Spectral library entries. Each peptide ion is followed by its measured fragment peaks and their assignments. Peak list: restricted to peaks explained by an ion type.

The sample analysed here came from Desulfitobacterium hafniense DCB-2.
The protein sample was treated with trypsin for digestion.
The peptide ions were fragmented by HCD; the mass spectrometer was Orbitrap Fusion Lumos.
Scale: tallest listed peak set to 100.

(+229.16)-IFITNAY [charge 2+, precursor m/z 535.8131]
120.082   6 "imm(F)"
136.077   27 "imm(Y)"
182.083   28 "y1"
198.089   3 "internal TN-18"
216.100   7 "internal TN"
230.172   23 "intact tag"
253.120   7 "y2"
315.262   16 "a1"
343.257   43 "b1"
462.332   9 "a2"
490.327   100 "b2"
575.416   12 "a3"
603.411   46 "b3"
676.465   3 "a4"
686.449   29 "b4-18"
704.459   27 "b4"
790.508   7 "a5"
800.493   6 "b5-18"
818.503   25 "b5"
889.540   2 "b6"
Conf.: 99%

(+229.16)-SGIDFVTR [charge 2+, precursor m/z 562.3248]
120.082   13 "imm(F)"
158.094   8 "y1-17"
175.121   25 "y1"
230.172   100 "intact tag"
259.143   11 "y2-17"
374.227   7 "b2"
487.313   6 "b3"
522.308   26 "y4"
602.340   55 "b4"
721.414   6 "a5"
749.410   22 "b5"
Conf.: 98%

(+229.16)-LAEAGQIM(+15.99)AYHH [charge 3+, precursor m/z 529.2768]
101.072   8 "imm(Q)"
102.056   5 "imm(E)"
110.072   36 "imm(H)"
156.078   45 "y1"
186.089   9 "internal GQ"
230.172   11 "intact tag"
273.137   5 "internal YH-28"
275.128   36 "y2-18"
293.138   17 "y2"
301.132   10 "internal YH"
315.263   6 "a1"
343.258   17 "b1"
372.170   11 "internal AYH"
382.147   6 "internal M(+15.99)AY"
414.296   33 "b2"
456.204   9 "y3"
515.345   14 "a3"
519.207   7 "internal M(+15.99)AYH"
527.241   16 "y4"
543.340   100 "b3"
586.382   6 "a4"
596.367   4 "b4-18"
610.278   17 "y5-64"
614.377   46 "b4"
671.399   45 "b5"
674.277   20 "y5"
723.363   9 "y6-64"
771.463   18 "a6"
787.361   8 "y6"
799.458   53 "b6"
Conf.: 99%

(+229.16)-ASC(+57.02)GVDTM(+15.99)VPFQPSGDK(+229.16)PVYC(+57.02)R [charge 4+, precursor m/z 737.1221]
120.082   10 "imm(F)"
175.120   8 "y1"
217.135   43 "internal PF-28"
230.172   24 "intact tag"
245.131   30 "internal PF"
373.190   19 "internal PFQ"
388.244   7 "b2"
526.305   46 "y6^2"
548.276   15 "b3"
605.298   66 "b4"
655.846   7 "y9^2"
676.372   20 "a5"
694.340   18 "y5"
704.371   100 "b5"
714.405   6 "internal PSGDK(+229.16)"
759.396   7 "y11-18^2"
759.891   23 "y11-17^2"
768.403   8 "y11^2"
819.395   60 "b6"
841.937   10 "y12^2"
890.464   51 "y13^2"
902.432   30 "b7-18"
920.443   30 "b7"
1003.480   16 "b8-64"
1051.601   23 "y6"
1067.479   22 "b8"
1166.549   6 "b9"
1390.711   8 "y10-17"
1407.736   44 "y10"
Conf.: 99%

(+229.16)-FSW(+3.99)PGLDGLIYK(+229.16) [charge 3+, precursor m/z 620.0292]
136.077   4 "imm(Y)"
155.083   9 "internal PG"
230.172   30 "intact tag"
268.168   5 "internal PGL"
286.142   7 "internal GLD"
376.279   44 "y1"
377.241   14 "b1"
383.195   15 "internal PGLD"
464.275   11 "b2"
539.344   100 "y2"
636.339   6 "b3-18"
652.428   51 "y3"
654.350   42 "b3"
808.425   24 "b5"
822.537   5 "y5"
921.509   6 "b6"
937.561   11 "y6"
1036.538   5 "b7"
1093.557   16 "b8"
1206.644   4 "b9"
1207.651   4 "b9 13C"
Conf.: 90%

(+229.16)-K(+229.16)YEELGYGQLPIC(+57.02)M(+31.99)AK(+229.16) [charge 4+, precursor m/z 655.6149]
101.072   7 "imm(Q)"
136.077   35 "imm(Y)"
183.151   41 "internal LP-28"
211.146   13 "internal LP"
230.172   30 "intact tag"
376.280   37 "y1"
440.275   12 "b3^2"
447.318   49 "y2"
490.764   11 "y6^2"
504.797   39 "b4^2"
561.340   27 "b5^2"
587.434   7 "b1"
589.850   98 "b6^2"
671.383   48 "b7^2"
699.894   55 "b8^2"
763.923   100 "b9^2"
770.381   22 "y4"
820.467   15 "b10^2"
879.543   7 "b3"
980.519   9 "y6"
1008.585   14 "b4"
1121.670   9 "b5"
1178.693   15 "b6"
1398.778   14 "b8"
Conf.: 90%